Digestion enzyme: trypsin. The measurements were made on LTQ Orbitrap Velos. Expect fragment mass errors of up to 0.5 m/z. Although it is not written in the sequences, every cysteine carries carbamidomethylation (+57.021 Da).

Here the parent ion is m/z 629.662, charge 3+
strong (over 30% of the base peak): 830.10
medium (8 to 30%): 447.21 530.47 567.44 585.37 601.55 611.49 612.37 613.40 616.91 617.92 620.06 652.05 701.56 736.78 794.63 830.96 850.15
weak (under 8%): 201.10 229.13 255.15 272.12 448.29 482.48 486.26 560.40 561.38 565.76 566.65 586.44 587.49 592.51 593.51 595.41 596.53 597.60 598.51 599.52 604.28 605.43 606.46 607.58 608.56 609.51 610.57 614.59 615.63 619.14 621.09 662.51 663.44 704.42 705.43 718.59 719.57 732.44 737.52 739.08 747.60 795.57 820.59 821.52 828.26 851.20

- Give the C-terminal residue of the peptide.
  Arginine (R)

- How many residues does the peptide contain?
  19 residues long.

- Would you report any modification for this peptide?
  None to report.

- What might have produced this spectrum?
  1. DIADAVTAAGVDVAKSEVR (99%)

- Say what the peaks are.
  a2+ (201.10) | b2+ (229.13) | a3+ (272.12) | b5+ (486.26) | y10++ (530.47) | b6+ (585.37) | b6+ isotope (586.44) | y12++ (601.55) | y13++ (652.05) | y14++ (701.56) | y15++ (736.78) | y16++ (794.63) | b9+ (828.26) | y17++ (830.10)

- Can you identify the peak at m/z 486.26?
  The peak at m/z 486.26 belongs to b5+, i.e. the first 5 residues (DIADA), charge 1+.

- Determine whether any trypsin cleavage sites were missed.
  1, after K15.

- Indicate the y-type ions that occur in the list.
  y10, y12, y13, y14, y15, y16 and y17.